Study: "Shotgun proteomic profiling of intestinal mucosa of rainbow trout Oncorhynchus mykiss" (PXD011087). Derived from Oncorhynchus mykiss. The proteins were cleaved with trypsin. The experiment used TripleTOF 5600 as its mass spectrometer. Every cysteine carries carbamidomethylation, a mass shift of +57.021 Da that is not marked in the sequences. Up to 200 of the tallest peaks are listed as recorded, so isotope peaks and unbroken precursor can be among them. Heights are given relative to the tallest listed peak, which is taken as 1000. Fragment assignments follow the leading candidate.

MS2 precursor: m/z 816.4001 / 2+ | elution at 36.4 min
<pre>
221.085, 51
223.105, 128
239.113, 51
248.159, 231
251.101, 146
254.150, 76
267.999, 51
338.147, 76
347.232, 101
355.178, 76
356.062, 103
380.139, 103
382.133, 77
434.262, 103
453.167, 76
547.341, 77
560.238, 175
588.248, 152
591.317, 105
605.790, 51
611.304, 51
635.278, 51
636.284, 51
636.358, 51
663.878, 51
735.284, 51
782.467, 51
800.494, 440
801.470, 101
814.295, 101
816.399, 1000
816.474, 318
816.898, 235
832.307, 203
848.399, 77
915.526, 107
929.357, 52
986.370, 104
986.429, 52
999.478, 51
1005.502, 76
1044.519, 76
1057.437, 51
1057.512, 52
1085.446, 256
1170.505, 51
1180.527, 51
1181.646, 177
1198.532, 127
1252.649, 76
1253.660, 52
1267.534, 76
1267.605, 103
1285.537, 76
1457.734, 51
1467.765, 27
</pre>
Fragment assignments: y2 (248.159), y3 (347.232), y4 (434.262), y5 (547.341), y8 (800.494), y9 (915.526), y11++ (591.317), y12 (1252.649), b2 (251.101), b3 (380.139), b5 (588.248), b7 (832.307), b8 (929.357), b9 (986.370), b10 (1085.446), b11 (1198.532), y8-H2O (782.467), b7-H2O (814.295), b11-H2O (1180.527), b12-H2O (1267.534), a2 (223.105), prec++ (816.399), int PGV (254.150), int EAH (338.147), int HED (382.133), int AHED (453.167), prec++ iso1 (816.898), y12 iso1 (1253.660)
Candidate sequences:
1. SYEAHEDPGVISVTK: near certain
PTMs: none; Theoretical neutral mass: 1630.7839 Da; Cleavages seen: 12 of 14; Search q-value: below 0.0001; Observed mass: 1630.786 Da